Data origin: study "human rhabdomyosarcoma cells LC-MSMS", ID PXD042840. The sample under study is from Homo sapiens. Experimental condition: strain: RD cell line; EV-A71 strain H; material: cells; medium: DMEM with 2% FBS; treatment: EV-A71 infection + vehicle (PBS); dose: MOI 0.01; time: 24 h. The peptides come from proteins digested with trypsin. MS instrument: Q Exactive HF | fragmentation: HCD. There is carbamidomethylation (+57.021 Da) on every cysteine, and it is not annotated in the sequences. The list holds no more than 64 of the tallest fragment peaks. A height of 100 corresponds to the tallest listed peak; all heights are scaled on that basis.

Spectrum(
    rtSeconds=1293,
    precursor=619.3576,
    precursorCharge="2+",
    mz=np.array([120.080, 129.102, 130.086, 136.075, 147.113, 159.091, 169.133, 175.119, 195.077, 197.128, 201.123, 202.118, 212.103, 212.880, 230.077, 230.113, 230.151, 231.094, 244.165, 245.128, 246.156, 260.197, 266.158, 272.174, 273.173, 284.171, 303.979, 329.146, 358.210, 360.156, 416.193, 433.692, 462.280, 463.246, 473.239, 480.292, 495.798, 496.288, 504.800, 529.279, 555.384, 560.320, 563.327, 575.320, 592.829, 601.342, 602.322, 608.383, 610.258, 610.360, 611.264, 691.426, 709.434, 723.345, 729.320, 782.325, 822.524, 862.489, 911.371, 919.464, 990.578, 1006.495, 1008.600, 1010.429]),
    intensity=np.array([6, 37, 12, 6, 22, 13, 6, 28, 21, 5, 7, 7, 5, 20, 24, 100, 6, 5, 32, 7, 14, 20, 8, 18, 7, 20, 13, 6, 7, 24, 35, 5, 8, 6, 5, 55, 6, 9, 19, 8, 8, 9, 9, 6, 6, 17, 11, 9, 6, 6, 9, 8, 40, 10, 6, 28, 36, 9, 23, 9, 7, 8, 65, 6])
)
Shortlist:
1. TQWITKPVHK - 0.99
PTMs: none | Elemental formula: C58H92N16O14 | Precursor error: +2.2 ppm | Share of listed intensity explained: 55% | Backbone bonds with an ion: 7 of 9 | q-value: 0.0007 | From protein: Large ribosomal subunit protein eL15 (RPL15, P61313) | Position in protein: 148-157 | Precursor neutral mass: 1236.701 Da | Order not shown by the fragments: T1-Q2, P7-V8
Fragment matches: 230.113: b2; 1008.600: y8; 480.292: y4; 709.434: y6; 129.102: y1-H2O; 822.524: y7; 416.193: b3; 147.113: y1; 284.171: y2; 504.800: y8++; 159.091: immonium W; 130.086: y1-NH3; 608.383: y5; 496.288: y8-NH3++; 560.320: y9-NH3++; 266.158: y2-H2O; 462.280: y4-H2O; 691.426: y6-H2O; 529.279: b4; 990.578: y8-H2O; 202.118: a2; 495.798: y8-H2O++; 610.360: p-H2O++; 169.133: PV-CO internal; 230.151: TK internal; 212.103: b2-H2O; 197.128: PV internal